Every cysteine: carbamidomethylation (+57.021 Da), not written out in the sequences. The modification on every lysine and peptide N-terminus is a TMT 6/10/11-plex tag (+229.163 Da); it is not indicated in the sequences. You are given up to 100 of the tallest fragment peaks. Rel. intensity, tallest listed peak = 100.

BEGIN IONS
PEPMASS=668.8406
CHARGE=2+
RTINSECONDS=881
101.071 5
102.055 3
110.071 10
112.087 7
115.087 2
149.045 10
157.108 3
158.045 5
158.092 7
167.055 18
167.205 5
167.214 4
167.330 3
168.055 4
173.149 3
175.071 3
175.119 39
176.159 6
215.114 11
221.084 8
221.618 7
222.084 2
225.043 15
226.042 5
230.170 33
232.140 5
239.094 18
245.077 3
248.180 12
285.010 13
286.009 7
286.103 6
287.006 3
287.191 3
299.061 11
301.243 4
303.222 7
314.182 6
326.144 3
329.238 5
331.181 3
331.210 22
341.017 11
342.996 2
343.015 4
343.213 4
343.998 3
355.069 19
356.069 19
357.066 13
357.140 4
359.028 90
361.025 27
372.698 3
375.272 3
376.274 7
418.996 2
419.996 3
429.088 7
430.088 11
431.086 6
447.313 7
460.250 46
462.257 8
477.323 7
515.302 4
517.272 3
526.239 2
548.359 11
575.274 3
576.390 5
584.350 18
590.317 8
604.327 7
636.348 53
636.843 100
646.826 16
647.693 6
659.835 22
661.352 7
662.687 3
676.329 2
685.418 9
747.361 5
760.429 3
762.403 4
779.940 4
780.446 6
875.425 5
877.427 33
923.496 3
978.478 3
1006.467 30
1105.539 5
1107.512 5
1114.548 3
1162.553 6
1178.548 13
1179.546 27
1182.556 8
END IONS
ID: TMQATDEVGR
Confidence: confident, 99%
Could also be: none
Modifications: only the fixed ones | Chemical formula: C51[13C]4H94N15[15N]O20S | Explained intensity: 30% | Bond coverage: 8 of 9 | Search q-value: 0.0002 | Residues whose order the peaks leave open: T1-M2
Explained peaks: 175.119 [y1]; 232.140 [y2]; 331.210 [y3]; 460.250 [y4]; 575.274 [y5]; 676.329 [y6]; 747.361 [y7]; 875.425 [y8]; 462.257 [b2]; 590.317 [b3]; 661.352 [b4]; 762.403 [b5]; 877.427 [b6]; 1006.467 [b7]; 1105.539 [b8]; 1162.553 [b9]; 157.108 [y1-H2O]; 158.092 [y1-NH3]; 215.114 [y2-NH3]; 314.182 [y3-NH3]; 303.222 [a1]; 978.478 [a7]; 659.835 [p-H2O++]; 101.071 [imm. Q]; 102.055 [imm. E]; 112.087 [imm. R-NH3]; 230.170 [intact tag]

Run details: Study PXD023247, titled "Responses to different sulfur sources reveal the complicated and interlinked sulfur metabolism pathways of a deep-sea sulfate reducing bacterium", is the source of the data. The sample originates from Oceanidesulfovibrio marinus. Sample details: run type: fraction series; strain: CS1; material: cells. The protease here was trypsin. Peptides were fragmented with HCD and the spectra were recorded on Q Exactive Plus.